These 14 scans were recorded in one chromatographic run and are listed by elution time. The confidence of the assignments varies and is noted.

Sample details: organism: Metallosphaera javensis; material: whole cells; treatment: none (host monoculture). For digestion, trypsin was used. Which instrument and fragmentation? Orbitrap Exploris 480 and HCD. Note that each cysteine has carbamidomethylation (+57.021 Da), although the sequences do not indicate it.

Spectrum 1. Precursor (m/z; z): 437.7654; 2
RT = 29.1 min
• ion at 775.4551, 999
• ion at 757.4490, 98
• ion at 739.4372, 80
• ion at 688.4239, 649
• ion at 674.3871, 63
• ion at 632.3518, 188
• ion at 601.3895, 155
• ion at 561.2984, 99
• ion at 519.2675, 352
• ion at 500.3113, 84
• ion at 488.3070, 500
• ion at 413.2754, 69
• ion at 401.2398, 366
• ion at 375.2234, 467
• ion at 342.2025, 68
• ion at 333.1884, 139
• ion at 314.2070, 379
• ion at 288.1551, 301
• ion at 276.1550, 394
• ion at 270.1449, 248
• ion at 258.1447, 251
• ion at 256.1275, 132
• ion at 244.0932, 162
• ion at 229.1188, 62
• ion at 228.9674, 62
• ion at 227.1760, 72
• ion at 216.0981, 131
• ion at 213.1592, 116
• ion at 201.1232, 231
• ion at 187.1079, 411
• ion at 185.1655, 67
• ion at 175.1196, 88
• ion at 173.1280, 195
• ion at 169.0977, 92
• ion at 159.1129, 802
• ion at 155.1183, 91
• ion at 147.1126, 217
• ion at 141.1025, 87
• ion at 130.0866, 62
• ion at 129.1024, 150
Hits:
1. VSSILVEK (0.99)
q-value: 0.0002
Observed mass: 873.516 Da
Order taken from the database: none
Peaks accounted for:
775.4551  y7
159.1129  a2
688.4239  y6
488.3070  y4
375.2234  y3
187.1079  b2
276.1550  y2
314.2070  internal SIL
401.2398  internal SSIL
288.1551  internal SSI
258.1447  y2-H2O
270.1449  internal SSI-H2O
201.1232  internal SI
147.1126  y1
173.1280  internal SI-CO
601.3895  y5
129.1024  y1-H2O
256.1275  b3-H2O
213.1592  internal LV
757.4490  y7-H2O
169.0977  b2-H2O
500.3113  b5
227.1760  internal IL
413.2754  internal SILV
342.2025  internal LVE
185.1655  internal LV-CO
130.0866  y1-NH3
229.1188  internal VE

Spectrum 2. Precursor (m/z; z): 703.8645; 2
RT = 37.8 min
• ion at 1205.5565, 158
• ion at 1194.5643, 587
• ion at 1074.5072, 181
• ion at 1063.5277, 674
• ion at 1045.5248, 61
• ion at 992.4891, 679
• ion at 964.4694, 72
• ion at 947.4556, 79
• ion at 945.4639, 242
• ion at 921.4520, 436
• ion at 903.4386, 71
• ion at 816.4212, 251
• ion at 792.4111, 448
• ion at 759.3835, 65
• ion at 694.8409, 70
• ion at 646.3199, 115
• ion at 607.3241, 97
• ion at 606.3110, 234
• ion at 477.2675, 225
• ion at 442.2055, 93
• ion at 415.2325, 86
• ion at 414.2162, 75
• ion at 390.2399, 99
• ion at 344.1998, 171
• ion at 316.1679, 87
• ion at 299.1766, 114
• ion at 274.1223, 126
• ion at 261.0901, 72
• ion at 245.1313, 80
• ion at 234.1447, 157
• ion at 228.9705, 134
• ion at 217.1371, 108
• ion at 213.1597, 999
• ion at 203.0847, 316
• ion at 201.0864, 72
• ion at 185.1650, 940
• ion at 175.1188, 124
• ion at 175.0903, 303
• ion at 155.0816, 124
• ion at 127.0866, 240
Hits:
1. VLMAAESVESGVSK (0.99)
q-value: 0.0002
Observed mass: 1405.714 Da
Order taken from the database: V1-L2, S7-V8, S13-K14
Peaks accounted for:
213.1597  b2
185.1650  a2
992.4891  y10
1063.5277  y11
1194.5643  y12
792.4111  y8
921.4520  y9
203.0847  internal MA
175.0903  internal MA-CO
606.3110  y6
477.2675  y5
1074.5072  b11
344.1998  b3
234.1447  y2
274.1223  internal MAA
217.1371  internal LM-CO
390.2399  y4
316.1679  internal LMA
415.2325  b4
245.1313  internal LM
201.0864  internal AE
903.4386  y9-H2O
1045.5248  y11-H2O

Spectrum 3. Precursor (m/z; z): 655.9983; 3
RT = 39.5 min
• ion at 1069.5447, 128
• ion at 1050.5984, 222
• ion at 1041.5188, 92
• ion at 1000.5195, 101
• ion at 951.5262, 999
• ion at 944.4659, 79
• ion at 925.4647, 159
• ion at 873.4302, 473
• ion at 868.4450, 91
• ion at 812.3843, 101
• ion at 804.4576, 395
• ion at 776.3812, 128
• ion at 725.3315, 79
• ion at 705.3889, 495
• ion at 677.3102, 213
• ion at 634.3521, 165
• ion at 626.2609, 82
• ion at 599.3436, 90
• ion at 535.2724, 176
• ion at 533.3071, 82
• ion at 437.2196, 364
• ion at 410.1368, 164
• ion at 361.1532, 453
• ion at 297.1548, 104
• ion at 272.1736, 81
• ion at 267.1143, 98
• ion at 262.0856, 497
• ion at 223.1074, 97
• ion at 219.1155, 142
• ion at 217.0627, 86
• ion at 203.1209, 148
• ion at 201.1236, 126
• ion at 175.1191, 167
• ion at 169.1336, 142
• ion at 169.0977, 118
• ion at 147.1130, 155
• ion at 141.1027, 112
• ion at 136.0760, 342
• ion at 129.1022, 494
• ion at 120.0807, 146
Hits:
1. YYKEVELPAPVDENTAK (0.90)
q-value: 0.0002
Observed mass: 1964.973 Da
Order taken from the database: Y1-E6, D12-A16
Peaks accounted for:
129.1022  y1-H2O
873.4302  y8
437.2196  y8++
136.0760  Y immonium
677.3102  y6
925.4647  b7
147.1130  y1
219.1155  b3-H2O++
776.3812  y7
201.1236  y2-NH3
812.3843  b6
1041.5188  y10
944.4659  y9
Probable co-eluting peptide: M[Oxidation]NVFVATGSTLR (2+, m/z 656.34): y1 175.1191, b2 262.0856, b3 361.1532, y5 533.3071, y6 634.3521, y7 705.3889, y8 804.4576, y9 951.5262, y10 1050.5984

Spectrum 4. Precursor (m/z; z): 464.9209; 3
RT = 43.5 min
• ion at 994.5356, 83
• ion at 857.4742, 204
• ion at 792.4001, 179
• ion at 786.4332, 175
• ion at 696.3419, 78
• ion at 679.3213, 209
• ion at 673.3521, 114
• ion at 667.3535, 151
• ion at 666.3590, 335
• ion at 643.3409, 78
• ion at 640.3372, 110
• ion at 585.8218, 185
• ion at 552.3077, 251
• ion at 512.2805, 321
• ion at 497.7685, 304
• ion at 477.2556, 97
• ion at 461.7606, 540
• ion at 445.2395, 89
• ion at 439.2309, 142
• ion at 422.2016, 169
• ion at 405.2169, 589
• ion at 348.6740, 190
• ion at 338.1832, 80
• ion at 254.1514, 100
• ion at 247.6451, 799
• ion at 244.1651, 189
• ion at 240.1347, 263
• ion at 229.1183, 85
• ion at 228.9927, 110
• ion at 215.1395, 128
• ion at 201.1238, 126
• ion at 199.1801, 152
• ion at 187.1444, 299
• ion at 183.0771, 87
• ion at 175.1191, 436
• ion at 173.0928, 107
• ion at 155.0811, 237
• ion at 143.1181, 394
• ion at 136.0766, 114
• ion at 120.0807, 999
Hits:
1. LDAVHAIIDNSPK (0.99)
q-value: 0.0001
Observed mass: 1391.741 Da
Order taken from the database: A3-V4, I8-D9, N10-S11, P12-K13
Peaks accounted for:
497.7685  y9++
857.4742  y8
244.1651  y2
786.4332  y7
201.1238  a2
673.3521  y6
640.3372  y12++
445.2395  y4
229.1183  b2
994.5356  y9

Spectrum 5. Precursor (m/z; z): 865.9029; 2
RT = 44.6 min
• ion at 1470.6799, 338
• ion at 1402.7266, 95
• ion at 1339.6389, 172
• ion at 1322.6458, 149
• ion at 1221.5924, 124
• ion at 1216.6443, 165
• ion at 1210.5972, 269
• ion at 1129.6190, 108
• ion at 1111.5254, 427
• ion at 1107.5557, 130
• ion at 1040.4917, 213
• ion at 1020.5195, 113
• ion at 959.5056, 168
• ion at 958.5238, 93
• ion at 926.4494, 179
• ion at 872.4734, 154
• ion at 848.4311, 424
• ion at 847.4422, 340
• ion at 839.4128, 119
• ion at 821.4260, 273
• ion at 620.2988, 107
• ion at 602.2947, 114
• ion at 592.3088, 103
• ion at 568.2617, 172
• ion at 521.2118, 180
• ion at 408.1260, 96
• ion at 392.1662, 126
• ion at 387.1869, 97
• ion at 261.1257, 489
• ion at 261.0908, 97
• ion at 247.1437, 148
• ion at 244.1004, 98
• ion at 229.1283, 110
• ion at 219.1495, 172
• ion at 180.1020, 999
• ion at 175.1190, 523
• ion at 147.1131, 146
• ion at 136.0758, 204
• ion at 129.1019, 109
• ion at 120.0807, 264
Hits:
1. LM[Oxidation]MEVANSGTLYEEK (0.99)
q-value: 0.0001
Observed mass: 1729.791 Da
Order taken from the database: L1-M2, G9-L11, Y12-E14
Peaks accounted for:
261.1257  b2
1111.5254  y10
1470.6799  y13
1210.5972  y11
1040.4917  y9
136.0758  Y immonium
521.2118  b4
926.4494  y8
568.2617  y4
1339.6389  y12
147.1131  y1
392.1662  b3
839.4128  y7
129.1019  y1-H2O
387.1869  y3-H2O
408.1260  internal M[Oxidation]ME

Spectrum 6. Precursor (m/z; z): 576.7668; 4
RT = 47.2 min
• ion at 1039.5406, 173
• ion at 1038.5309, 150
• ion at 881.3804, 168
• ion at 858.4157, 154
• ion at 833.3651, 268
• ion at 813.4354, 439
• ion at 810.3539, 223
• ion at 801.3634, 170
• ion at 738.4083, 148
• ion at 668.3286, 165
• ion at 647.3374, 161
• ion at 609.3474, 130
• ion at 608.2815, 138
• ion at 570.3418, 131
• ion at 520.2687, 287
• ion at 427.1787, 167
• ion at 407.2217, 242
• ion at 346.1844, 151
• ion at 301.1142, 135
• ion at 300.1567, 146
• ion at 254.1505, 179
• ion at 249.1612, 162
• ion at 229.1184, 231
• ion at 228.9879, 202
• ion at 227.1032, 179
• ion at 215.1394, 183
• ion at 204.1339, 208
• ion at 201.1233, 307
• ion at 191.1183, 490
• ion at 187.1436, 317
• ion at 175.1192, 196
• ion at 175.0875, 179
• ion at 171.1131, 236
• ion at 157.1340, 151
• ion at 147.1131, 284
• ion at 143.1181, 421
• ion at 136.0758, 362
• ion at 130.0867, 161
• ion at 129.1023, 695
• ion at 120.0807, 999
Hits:
1. VGMTHIFM[Oxidation]IDEDRSSSMFGK (0.30)
2. VGMTHIFMIDEDRSSSM[Oxidation]FGK (0.25)
3. something else (0.45)
Localization is not certain.
Observed mass: 2303.038 Da
Peaks accounted for (best match):
120.0807  F immonium
129.1023  a2
147.1131  y1
833.3651  y14++
204.1339  y2
801.3634  y14-CH4SO++
881.3804  y15-NH3++
427.1787  internal GMTH
130.0867  y1-NH3
608.2815  b16+++

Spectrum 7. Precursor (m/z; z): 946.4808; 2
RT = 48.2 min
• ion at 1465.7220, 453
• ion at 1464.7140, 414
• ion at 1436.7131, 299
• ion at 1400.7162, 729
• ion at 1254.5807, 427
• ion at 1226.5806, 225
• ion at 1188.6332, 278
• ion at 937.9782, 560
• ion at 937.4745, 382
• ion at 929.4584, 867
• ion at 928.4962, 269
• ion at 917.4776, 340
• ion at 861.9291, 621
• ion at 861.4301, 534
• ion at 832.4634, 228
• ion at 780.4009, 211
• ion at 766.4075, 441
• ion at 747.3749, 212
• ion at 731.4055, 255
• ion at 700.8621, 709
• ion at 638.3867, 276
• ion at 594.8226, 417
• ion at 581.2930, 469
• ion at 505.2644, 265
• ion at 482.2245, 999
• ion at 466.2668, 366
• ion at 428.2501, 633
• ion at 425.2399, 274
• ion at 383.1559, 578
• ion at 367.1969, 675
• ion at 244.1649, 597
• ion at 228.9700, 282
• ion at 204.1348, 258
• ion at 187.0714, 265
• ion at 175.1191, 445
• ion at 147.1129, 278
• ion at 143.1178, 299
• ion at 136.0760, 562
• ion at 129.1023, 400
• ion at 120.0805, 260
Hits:
1. RFSAEVGSDSAFPLPSPK (0.90)
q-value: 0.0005
Observed mass: 1890.947 Da
Order taken from the database: R1-G7, S8-F12, P13-L14, P15-S16
Peaks accounted for:
428.2501  y4
244.1649  y2
937.9782  parent-NH3++
1465.7220  b14 iso1
1254.5807  b12
1464.7140  b14
129.1023  y1-H2O
937.4745  parent-H2O++
1436.7131  a14
147.1129  y1
638.3867  y6
120.0805  F immonium
1226.5806  a12
747.3749  b7

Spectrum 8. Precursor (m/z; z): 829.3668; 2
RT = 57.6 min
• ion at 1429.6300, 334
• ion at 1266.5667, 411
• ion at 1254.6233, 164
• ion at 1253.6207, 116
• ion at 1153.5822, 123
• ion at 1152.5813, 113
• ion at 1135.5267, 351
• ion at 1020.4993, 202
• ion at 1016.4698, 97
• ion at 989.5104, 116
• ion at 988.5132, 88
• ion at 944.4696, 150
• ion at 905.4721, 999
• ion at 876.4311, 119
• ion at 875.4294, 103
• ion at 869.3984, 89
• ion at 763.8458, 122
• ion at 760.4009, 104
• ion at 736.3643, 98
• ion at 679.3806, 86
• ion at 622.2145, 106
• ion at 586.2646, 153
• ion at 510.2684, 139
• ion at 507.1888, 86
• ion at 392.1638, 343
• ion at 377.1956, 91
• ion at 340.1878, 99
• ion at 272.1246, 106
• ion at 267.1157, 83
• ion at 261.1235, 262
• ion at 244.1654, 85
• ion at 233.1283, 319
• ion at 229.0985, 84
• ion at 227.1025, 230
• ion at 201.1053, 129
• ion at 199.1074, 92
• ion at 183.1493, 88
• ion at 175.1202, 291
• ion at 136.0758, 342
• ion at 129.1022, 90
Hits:
1. MPYMDDPEYIVER (0.99)
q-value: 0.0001
Observed mass: 1656.719 Da
Order taken from the database: P7-E8, Y9-E12
Peaks accounted for:
905.4721  y7
1266.5667  y10
1135.5267  y9
392.1638  b3
136.0758  Y immonium
1429.6300  y11
233.1283  internal PY-CO
175.1202  y1
261.1235  internal PY
227.1025  internal PE
1020.4993  y8
201.1053  a2
763.8458  y12++
622.2145  internal PYMDD
199.1074  internal PE-CO
679.3806  y5
507.1888  internal PYMD
229.0985  b2

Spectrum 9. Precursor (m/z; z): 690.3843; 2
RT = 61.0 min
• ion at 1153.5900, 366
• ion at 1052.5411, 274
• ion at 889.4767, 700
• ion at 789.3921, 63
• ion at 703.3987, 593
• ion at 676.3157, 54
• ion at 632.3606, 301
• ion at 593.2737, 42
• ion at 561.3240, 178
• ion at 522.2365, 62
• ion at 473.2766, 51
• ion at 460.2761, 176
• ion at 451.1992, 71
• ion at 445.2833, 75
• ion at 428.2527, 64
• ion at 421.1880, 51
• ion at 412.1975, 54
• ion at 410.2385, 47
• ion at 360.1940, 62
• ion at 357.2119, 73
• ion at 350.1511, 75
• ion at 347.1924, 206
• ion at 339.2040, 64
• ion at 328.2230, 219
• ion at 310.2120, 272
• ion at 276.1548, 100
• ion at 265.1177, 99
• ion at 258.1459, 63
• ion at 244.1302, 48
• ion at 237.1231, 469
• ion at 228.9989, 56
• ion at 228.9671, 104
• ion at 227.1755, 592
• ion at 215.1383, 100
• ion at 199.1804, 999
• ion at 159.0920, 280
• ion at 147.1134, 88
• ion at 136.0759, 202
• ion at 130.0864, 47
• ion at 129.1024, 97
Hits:
1. LLTYWAATLAEK (0.99)
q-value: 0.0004
Observed mass: 1378.754 Da
Order taken from the database: none
Peaks accounted for:
199.1804  a2
889.4767  y8
703.3987  y7
227.1755  b2
237.1231  internal TY-CO
1153.5900  y10
632.3606  y6
159.0920  W immonium
1052.5411  y9
310.2120  b3-H2O
328.2230  b3
347.1924  y3
136.0759  Y immonium
561.3240  y5
460.2761  y4
276.1548  y2
215.1383  internal LT
265.1177  internal TY
129.1024  y1-H2O
147.1134  y1
350.1511  internal YW
357.2119  internal AATL
451.1992  internal TYW
258.1459  y2-H2O
522.2365  internal TYWA
421.1880  internal YWA
473.2766  b4-H2O
244.1302  internal AAT
130.0864  y1-NH3

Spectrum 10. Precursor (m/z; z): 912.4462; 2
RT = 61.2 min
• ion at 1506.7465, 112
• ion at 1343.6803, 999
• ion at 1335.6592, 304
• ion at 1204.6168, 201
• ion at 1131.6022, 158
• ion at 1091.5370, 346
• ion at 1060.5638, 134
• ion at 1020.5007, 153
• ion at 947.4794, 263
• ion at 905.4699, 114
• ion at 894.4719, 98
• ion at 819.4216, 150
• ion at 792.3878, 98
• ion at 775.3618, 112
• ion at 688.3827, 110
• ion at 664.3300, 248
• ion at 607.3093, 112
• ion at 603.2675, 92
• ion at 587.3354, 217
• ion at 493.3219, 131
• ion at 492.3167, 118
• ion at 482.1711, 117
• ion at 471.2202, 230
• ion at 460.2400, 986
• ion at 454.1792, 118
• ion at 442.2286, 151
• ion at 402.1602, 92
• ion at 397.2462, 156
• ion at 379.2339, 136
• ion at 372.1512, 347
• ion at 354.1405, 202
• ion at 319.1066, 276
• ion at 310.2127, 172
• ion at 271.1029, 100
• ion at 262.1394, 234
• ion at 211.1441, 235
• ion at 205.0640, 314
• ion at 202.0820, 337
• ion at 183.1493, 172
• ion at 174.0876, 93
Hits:
1. NSSTVMIADIQGFPTDK (0.99)
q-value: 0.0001
Observed mass: 1822.878 Da
Order taken from the database: N1-S2, S3-V5, P14-T15, D16-K17
Peaks accounted for:
460.2400  y4
372.1512  b4-H2O
1091.5370  y10
202.0820  b2
1335.6592  y12
664.3300  y6
262.1394  y2
471.2202  b5-H2O
1204.6168  y11
1020.5007  y9
442.2286  y4-H2O
905.4699  y8
775.3618  y7-NH3
607.3093  y5
271.1029  b3-H2O
792.3878  y7
174.0876  a2
Probable co-eluting peptide: M[Oxidation]GNYPDALQMTPAMLR (2+, m/z 912.92): b2 205.0640, b3 319.1066, b4 482.1711, y5 587.3354, y6 688.3827, y7 819.4216, y8 947.4794, y9 1060.5638, y10 1131.6022, y12 1343.6803, y13 1506.7465

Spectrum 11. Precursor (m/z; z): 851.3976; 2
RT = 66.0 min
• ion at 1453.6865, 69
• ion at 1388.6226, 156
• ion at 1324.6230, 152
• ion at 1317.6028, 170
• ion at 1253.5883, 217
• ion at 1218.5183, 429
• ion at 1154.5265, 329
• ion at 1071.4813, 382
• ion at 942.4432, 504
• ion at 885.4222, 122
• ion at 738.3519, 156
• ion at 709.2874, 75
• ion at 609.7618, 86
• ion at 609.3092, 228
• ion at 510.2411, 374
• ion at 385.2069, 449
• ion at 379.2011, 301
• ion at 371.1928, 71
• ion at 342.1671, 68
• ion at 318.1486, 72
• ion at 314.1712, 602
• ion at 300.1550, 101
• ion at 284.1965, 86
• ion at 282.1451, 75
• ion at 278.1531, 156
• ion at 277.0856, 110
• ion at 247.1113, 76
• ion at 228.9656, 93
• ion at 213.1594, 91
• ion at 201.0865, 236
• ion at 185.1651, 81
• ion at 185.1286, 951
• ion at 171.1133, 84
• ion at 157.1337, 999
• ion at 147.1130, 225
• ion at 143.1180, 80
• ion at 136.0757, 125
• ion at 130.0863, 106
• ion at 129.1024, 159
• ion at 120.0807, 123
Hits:
1. ALEAVM[Oxidation]EGFEVMTMK (0.99)
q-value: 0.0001
Observed mass: 1700.781 Da
Order taken from the database: A1-L2
Peaks accounted for:
157.1337  a2
185.1286  b2
314.1712  b3
942.4432  y8
385.2069  b4
1218.5183  y10
1071.4813  y9
510.2411  y4
1154.5265  y10-CH4SO
379.2011  y3
201.0865  internal EA
609.3092  y5
147.1130  y1
1253.5883  y11-CH4SO
129.1024  y1-H2O
738.3519  y6
1388.6226  y12
278.1531  y2
1324.6230  y12-CH4SO
120.0807  F immonium
885.4222  y7
277.0856  internal M[Oxidation]E
130.0863  y1-NH3
300.1550  internal EAV
609.7618  y10++
171.1133  internal AV
143.1180  internal AV-CO
247.1113  internal VM[Oxidation]
282.1451  internal EAV-H2O
318.1486  internal AVM[Oxidation]

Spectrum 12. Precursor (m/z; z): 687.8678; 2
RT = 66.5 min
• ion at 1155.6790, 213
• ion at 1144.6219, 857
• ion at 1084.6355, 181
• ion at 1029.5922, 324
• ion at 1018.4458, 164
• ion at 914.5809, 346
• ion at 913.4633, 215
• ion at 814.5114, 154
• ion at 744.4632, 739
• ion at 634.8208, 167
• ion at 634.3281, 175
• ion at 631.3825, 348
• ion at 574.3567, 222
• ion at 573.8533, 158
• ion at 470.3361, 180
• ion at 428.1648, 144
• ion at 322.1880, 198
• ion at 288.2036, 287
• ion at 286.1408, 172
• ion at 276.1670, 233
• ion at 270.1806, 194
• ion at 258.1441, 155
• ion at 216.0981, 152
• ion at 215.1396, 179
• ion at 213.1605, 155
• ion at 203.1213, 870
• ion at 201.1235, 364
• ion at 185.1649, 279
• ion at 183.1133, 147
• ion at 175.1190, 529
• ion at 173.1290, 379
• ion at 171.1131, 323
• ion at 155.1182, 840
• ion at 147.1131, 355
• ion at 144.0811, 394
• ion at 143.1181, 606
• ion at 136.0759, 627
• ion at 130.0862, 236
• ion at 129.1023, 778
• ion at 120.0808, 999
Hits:
1. VMDDGILTLEIR (0.99)
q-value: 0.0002
Observed mass: 1373.721 Da
Order taken from the database: V1-M2, D4-I6, T8-E10
Peaks accounted for:
203.1213  a2
1144.6219  y10
744.4632  y6
175.1190  y1
631.3825  y5
1029.5922  y9
288.2036  y2
286.1408  internal DGI

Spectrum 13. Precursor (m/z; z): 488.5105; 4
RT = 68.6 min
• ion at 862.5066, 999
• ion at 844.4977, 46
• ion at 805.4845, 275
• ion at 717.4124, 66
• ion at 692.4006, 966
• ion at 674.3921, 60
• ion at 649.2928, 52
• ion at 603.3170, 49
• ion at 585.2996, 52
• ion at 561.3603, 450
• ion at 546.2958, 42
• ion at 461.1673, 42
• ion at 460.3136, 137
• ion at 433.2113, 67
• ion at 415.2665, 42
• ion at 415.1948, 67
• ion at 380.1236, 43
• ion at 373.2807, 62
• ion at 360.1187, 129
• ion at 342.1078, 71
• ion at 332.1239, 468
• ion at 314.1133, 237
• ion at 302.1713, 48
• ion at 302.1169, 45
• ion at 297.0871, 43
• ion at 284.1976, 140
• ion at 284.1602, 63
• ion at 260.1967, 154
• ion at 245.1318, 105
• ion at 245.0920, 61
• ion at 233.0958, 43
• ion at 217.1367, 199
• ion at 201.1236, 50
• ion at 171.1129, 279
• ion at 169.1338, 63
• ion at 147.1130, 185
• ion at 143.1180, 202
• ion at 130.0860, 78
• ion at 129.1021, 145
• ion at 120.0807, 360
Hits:
1. FSREEVEMLIEELAKK (0.60)
2. something else (0.40)
Observed mass: 1950.013 Da
Peaks accounted for:
120.0807  F immonium
147.1130  y1
129.1021  y1-H2O
130.0860  y1-NH3
717.4124  y6
649.2928  b5

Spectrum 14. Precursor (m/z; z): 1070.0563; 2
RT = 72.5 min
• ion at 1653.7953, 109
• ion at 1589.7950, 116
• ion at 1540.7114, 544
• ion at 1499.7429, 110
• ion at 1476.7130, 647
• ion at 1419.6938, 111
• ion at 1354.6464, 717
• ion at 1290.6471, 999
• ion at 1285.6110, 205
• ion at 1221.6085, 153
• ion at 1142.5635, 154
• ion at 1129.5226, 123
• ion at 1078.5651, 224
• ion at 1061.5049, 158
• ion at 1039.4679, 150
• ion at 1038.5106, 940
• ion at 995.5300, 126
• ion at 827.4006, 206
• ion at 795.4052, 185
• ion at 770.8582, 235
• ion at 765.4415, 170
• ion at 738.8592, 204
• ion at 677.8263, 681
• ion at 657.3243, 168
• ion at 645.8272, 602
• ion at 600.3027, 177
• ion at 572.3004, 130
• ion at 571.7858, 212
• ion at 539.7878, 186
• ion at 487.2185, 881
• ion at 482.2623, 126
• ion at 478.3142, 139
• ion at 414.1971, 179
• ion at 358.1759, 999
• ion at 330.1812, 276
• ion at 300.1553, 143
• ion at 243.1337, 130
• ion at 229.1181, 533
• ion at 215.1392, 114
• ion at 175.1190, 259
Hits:
1. LEGNILTLGVTDLGQYM[Oxidation]TGK (0.90)
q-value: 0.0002
Observed mass: 2138.098 Da
Order taken from the database: L1-E2, T7-L8, G9-V10, T11-K20
Peaks accounted for:
1285.6110  y12
414.1971  b4
1221.6085  y12-CH4SO
300.1553  b3
243.1337  b2
1129.5226  y10
215.1392  a2
1499.7429  y14